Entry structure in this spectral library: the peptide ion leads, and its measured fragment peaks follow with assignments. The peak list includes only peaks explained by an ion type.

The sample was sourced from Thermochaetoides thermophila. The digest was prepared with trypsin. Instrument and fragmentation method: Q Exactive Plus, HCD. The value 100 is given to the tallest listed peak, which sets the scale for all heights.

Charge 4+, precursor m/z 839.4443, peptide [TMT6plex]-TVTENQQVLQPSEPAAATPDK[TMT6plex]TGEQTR
167.081,5 internal PS-18
169.097,4 internal PA
175.119,4 y1
185.092,5 internal PS
200.140,3 internal QV-28
228.135,3 internal QV
230.170,7 whole tag
240.134,6 internal PAA
242.150,6 internal LQ
243.109,7 internal NQ
257.124,5 internal QQ
296.124,10 internal PSE-18
311.171,4 internal PAAA
314.135,9 internal PSE
331.218,4 b1
341.218,2 internal QVL
404.225,3 y3
412.218,3 internal PAAAT
430.287,15 b2
482.226,2 internal PSEPA
513.323,6 b3-18
524.802,14 y7^2
531.335,25 b3
590.289,3 y5
630.841,12 y9^2
642.371,3 b4-18
660.378,37 b4
681.367,8 y10^2
691.336,3 y6
716.885,7 y11^2
752.403,11 y12^2
774.421,26 b5
787.923,5 y13^2
827.443,3 y14-18^2
827.942,5 y14-17^2
836.448,72 y14^2
874.488,5 a6
891.967,5 y15-18^2
900.969,8 y15^2
902.479,29 b6
935.482,3 y16-18^2
944.485,15 y16^2
984.009,7 y17-18^2
984.508,10 y17-17^2
993.012,100 y17^2
1002.543,4 a7
1013.509,4 b7-17
1030.538,35 b7
1048.036,9 y18-18^2
1057.040,3 y18^2
1113.583,8 y19^2
1129.607,16 b8
1163.621,3 y8
1242.693,7 b9
1260.677,18 y9
1361.724,6 y10
1370.754,5 b10
1432.761,5 y11
1503.802,3 y12
1671.900,4 y14
Reliability: confident

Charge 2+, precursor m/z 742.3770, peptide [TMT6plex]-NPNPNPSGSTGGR
158.092,5 y1-17
175.119,12 y1
184.108,3 internal PN-28
212.103,16 internal PN
230.170,48 whole tag
289.161,4 y3
316.218,28 a1
326.144,3 internal NPN
344.213,93 b1
390.209,4 y4
441.266,5 b2
527.313,9 a3
534.265,7 y6
555.308,28 b3
621.299,3 y7
652.360,4 b4
701.325,4 y8-17
718.349,32 y8
733.375,10 prec-18^2
733.865,34 prec-17^2
738.406,3 a5
766.406,23 b5
832.387,4 y9
929.444,55 y10
950.489,4 b7
1007.508,3 b8
1026.466,4 y11-17
1043.487,5 y11
1044.484,6 y11 M+1
1094.551,4 b9
1122.530,5 y12-18
1123.515,8 y12-17
1140.538,100 y12
Reliability: confident

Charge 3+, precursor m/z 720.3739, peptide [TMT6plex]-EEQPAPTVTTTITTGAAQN
101.071,2 immonium Q
115.087,2 internal AA-28
133.061,14 y1
141.102,4 internal PA-28
143.082,2 internal AA
159.076,2 internal TG
169.097,4 internal PA
171.113,4 internal PT-28
181.097,11 internal PT-18
185.092,9 internal TT-18
199.108,7 internal PT
200.103,15 internal AQ
203.102,2 internal TT
215.139,2 internal TI
226.118,2 internal QP
230.114,5 internal TGA
230.170,7 whole tag
243.109,16 y2-18
244.093,15 y2-17
261.119,9 y2
280.166,8 internal PTV-18
298.176,7 internal PTV
301.151,3 internal TGAA
315.130,6 y3-17
328.162,3 internal GAAQ
331.161,2 internal TTGA
332.157,4 y3
359.213,4 b1
399.224,8 internal PTVT
488.256,13 b2
500.273,3 internal PTVTT
588.319,6 a3
601.320,2 internal PTVTTT
616.315,99 b3
662.308,2 y7
713.367,10 b4
756.410,15 a5
784.405,100 b5
964.497,10 b7-18
982.506,13 b7
1053.577,2 a8
1081.575,12 b8
1164.617,2 b9-18
1182.622,4 b9
1366.709,3 b11-18
Reliability: confident